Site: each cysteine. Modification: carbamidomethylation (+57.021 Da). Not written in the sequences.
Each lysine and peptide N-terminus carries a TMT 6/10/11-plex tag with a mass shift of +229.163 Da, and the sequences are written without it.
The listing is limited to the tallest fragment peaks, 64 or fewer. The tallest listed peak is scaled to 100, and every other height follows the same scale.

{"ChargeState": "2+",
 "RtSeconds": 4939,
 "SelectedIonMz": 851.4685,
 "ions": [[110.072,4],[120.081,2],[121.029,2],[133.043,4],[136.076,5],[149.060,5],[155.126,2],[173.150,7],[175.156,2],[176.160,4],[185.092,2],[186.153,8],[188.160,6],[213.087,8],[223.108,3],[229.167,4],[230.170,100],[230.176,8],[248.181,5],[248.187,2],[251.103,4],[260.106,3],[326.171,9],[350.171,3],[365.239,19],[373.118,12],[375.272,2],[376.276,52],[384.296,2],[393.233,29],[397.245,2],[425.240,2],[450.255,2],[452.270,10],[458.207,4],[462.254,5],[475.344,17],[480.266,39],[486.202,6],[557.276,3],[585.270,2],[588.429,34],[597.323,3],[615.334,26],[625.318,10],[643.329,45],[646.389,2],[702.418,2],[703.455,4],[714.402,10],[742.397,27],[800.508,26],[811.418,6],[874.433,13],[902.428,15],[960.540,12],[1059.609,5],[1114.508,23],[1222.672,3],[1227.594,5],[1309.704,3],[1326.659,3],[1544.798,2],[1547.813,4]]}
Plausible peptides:
1) YSYVCPDLVK	99%
Mods: only the fixed ones; Mass error: +0.7 ppm; Intensity explained: 86%; Cleavages seen: 9 of 9; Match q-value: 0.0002; Source protein: Actin-related protein 3 (ACTR3, P61158); Position in protein: 231-240; Organism: Homo sapiens; Neutral mass: 1700.922 Da
Identified fragments:
ion	m/z
y1 +K	376.28
y2 +V	475.34
y3 +L	588.43
y4 +D	703.46
y5 +P	800.51
y6 +C	960.54
y7 +V	1059.61
y8 +Y	1222.67
y9 +S	1309.70
b1 +Y	393.23
b2 +S	480.27
b3 +Y	643.33
b4 +V	742.40
b5 +C	902.43
b7 +PD	1114.51
b8 +L	1227.59
b9 +V	1326.66
b2-H2O	462.25
b3-H2O	625.32
a1	365.24
a2	452.27
a3	615.33
a4	714.40
a5	874.43
PD-CO internal	185.09
PD internal	213.09
SY-CO internal	223.11
SY internal	251.10
VC internal	260.11
PDL internal	326.17
SYV internal	350.17
CPD internal	373.12
PDLV internal	425.24
CPDL internal	486.20
imm. C(cam)	133.04
imm. Y	136.08
tag ion	230.17

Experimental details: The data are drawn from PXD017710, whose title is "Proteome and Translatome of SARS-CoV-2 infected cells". The sample is from Homo sapiens. Conditions of this sample: run type: fraction series; material: cells; fraction: 5. Digestion protease: trypsin. The spectra come from Q Exactive HF, and fragmentation was by HCD.